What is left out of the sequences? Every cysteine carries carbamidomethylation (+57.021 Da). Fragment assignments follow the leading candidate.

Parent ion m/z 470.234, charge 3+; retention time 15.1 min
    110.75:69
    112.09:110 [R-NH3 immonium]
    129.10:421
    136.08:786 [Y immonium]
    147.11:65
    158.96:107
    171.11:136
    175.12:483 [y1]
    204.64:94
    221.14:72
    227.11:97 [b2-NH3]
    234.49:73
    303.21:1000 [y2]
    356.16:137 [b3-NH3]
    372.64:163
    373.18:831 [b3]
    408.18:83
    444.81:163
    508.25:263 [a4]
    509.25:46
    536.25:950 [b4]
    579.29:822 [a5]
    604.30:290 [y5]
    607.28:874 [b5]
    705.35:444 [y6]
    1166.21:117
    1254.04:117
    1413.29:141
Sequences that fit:
1) RSEYAPTGEDKR (confidence 99%)
PTMs: none
Matched intensity: 79%
Cleavages seen: 7 of 11
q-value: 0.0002
Precursor neutral mass: 1407.680 Da
Residues whose order the peaks leave open: R1-E3, G8-D10

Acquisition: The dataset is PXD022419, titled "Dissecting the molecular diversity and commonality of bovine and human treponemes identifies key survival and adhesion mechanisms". The protease used was trypsin. The instrument was Q Exactive.